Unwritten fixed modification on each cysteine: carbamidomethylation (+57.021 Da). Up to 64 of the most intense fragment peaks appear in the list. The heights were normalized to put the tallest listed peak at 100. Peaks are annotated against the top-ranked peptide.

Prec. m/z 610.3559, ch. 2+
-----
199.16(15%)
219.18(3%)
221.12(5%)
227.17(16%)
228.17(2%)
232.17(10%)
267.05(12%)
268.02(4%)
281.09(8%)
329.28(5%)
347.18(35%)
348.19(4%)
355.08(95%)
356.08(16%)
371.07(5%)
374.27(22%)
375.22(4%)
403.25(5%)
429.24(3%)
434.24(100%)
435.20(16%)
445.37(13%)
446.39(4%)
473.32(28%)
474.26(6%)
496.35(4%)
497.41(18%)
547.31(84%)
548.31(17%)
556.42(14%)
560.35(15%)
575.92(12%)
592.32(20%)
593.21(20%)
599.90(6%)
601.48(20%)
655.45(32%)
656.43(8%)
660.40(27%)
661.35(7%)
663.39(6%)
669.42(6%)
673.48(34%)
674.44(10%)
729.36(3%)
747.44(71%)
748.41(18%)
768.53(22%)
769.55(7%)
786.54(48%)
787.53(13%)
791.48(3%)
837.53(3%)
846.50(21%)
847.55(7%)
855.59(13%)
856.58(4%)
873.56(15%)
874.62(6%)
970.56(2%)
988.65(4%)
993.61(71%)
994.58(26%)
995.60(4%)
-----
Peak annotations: no assignments
Peptide call: no confident match

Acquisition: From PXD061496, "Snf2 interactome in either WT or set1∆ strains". The sample was sourced from Saccharomyces cerevisiae. Sample conditions: material: Snf2-GFP affinity purification; extract: GFP nanobody pull-down, in-gel trypsin digest. Proteolysis: trypsin. The spectra were recorded on Orbitrap Fusion. Fragments were measured at unit resolution, so match them within 0.5 m/z.